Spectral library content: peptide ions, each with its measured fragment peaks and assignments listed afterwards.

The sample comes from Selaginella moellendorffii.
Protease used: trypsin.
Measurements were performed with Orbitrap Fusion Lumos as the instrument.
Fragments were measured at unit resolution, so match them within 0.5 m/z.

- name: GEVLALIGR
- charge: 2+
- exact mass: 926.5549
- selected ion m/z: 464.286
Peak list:
	187.1 0.06 [b2]
	213.2 0.05
	232.2 0.28 [y2]
	286.2 0.15 [b3]
	317.3 0.11
	343.2 0.07
	345.3 0.34 [y3]
	346.3 0.07
	355.5 0.07
	359.6 0.05
	364.6 0.09
	371.4 0.20
	372.8 0.09
	398.4 0.06
	399.3 0.30 [b4]
	400.5 0.13
	401.5 0.05
	403.4 0.06
	419.2 0.05
	425.5 0.05
	428.3 0.18
	429.5 0.05
	433.5 0.05
	436.1 0.05
	437.0 0.06
	437.7 0.42
	442.1 0.12
	443.3 0.19
	445.2 0.09
	446.3 0.27
	447.2 1.00
	448.3 0.13
	452.4 0.12 [b5-H2O]
	454.7 0.16
	455.6 0.58 [parent-H2O++]
	456.4 0.05
	457.6 0.15
	458.4 0.33 [y4]
	459.2 0.12 [y4 isotope]
	493.8 0.06
	529.6 0.46 [y5]
	530.5 0.11 [y5 isotope]
	541.8 0.09
	551.4 0.09
	558.1 0.06
	572.7 0.05
	574.5 0.15
	583.4 0.47 [b6]
	584.4 0.12 [b6 isotope]
	589.1 0.08
	594.6 0.08
	632.6 0.08
	642.6 0.30 [y6]
	643.7 0.22
	645.6 0.20
	667.5 0.05
	685.6 0.05
	696.6 0.48 [b7]
	697.7 0.14 [b7 isotope]
	698.5 0.07
	708.5 0.06
	741.7 0.25 [y7]
	742.7 0.08 [y7 isotope]
	744.7 0.27
ID confidence: very high, 99%

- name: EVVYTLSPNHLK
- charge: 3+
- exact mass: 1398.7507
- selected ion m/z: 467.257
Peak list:
	183.1 0.02
	211.1 0.02
	282.2 0.03
	304.8 0.02
	310.2 0.11 [b3-H2O]
	311.3 0.02
	348.4 0.11 [y6++]
	385.4 0.03
	391.5 0.25 [y10+++]
	394.0 0.03
	405.0 0.14 [y7++]
	445.3 0.03 [b8++]
	446.5 0.01
	449.5 0.02
	455.6 1.00 [y8++]
	457.7 0.03
	458.6 0.04
	460.8 0.05
	473.4 0.03 [b4-H2O]
	474.4 0.02
	528.1 0.03
	533.4 0.01
	537.1 0.82 [y9++]
	538.0 0.06
	556.4 0.02
	569.6 0.01
	574.4 0.05 [b5-H2O]
	575.5 0.02 [b5-H2O isotope]
	585.7 0.08
	586.7 0.31 [y10++]
	587.5 0.03
	594.7 0.02
	603.5 0.03
	604.5 0.02
	618.1 0.01
	626.6 0.03
	627.5 0.01
	669.5 0.03
	670.5 0.01
	687.5 0.02
	688.6 0.01
	689.5 0.02
	718.6 0.02
ID confidence: very high, 99%

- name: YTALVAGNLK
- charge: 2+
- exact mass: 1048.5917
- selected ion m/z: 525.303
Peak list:
	318.4 0.08 [b3-H2O]
	368.3 0.15
	376.2 0.07
	403.0 0.13
	409.4 0.09
	421.3 0.09 [a4]
	431.4 0.15 [y4 or b4-H2O]
	438.6 0.15
	449.4 0.12 [b4]
	458.0 0.11
	478.6 0.08
	492.8 0.08
	495.3 0.29
	496.3 0.08
	502.5 0.38 [y5]
	503.4 0.07 [y5 isotope]
	504.6 0.22
	506.6 0.26
	507.5 0.30
	508.4 0.23
	510.5 0.10
	512.2 0.09
	513.4 0.39
	514.3 0.22
	515.7 0.40
	516.7 1.00 [parent-H2O++]
	517.5 0.24
	518.7 0.19
	538.4 0.39
	547.7 0.14
	549.6 0.09
	586.3 0.09
	601.5 0.24 [y6]
	602.6 0.12 [y6 isotope]
	604.1 0.19
	618.2 0.11
	619.3 0.22 [b6]
	624.3 0.46
	624.9 0.17
	630.4 0.12
	631.4 0.07
	637.6 0.17
	639.6 0.16
	645.0 0.08
	650.8 0.10
	656.6 0.27
	657.7 0.09
	662.2 0.73
	663.0 0.24
	664.6 0.11
	665.9 0.16
	668.2 0.81
	669.2 0.18
	695.5 0.14
	700.5 0.09
	714.6 0.14 [y7]
	715.6 0.07 [y7 isotope]
	717.7 0.24
	718.6 0.14
	751.6 0.18
	785.7 0.31 [y8]
	786.6 0.16 [y8 isotope]
	788.7 0.21
	904.7 0.08
ID confidence: very high, 99%